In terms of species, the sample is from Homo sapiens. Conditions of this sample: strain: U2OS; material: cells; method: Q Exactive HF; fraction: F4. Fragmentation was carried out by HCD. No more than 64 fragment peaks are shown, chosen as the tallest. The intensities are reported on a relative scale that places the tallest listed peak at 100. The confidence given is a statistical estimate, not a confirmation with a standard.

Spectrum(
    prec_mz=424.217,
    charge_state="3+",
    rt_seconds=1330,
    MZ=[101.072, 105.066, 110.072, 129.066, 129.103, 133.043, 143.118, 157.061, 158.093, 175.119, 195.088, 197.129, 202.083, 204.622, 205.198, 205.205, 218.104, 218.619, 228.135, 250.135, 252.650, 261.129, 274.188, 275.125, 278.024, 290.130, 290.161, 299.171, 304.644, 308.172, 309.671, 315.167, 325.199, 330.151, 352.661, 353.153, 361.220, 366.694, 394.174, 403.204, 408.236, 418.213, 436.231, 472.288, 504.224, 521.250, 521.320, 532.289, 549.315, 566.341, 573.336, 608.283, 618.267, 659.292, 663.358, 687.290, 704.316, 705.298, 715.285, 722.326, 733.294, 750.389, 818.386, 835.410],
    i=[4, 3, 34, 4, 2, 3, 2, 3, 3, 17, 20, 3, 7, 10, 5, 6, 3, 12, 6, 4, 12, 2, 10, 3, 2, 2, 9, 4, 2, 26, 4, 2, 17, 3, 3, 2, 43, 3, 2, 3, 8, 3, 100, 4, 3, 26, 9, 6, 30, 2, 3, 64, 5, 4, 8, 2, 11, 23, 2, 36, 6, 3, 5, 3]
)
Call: HGIQINSC[+57.0215]SVR
How sure: 99%
Formula: C51H87N19O17S | Calculated monoisotopic mass: 1269.6248 Da | Bond coverage: 9 of 10 | Taxon: Homo sapiens | Observed mass: 1269.629 Da | Order not shown by the fragments: H1-G2
Fragment ions: 436.231: b(4) | 608.283: y(5) | 361.220: y(3) | 722.326: y(6) | 110.072: Imm-H | 549.315: b(5) | 521.250: y(4) | 308.172: b(3) | 705.298: y(6)-NH3 | 195.088: b(2) | 175.119: y(1) | 218.619: b(4) 2+ | 704.316: y(6)-H2O | 274.188: y(2) | 290.161: b(3)-H2O | 521.320: a(5) | 408.236: a(4) | 663.358: b(6) | 202.083: NS internal | 228.135: IN internal | 532.289: b(5)-NH3 | 818.386: y(7)-NH3 | 299.171: GIQ internal | 101.072: Imm-Q | 133.043: Imm-C(cam) | 835.410: y(7) | 750.389: b(7) | 504.224: y(4)-NH3 | 352.661: y(6)-H2O 2+ | 158.093: y(1)-NH3 | 418.213: y(7) 2+ | 366.694: b(7)-H2O 2+ | 315.167: INS internal | 353.153: y(6)-NH3 2+ | 261.129: y(4) 2+ | 304.644: y(5) 2+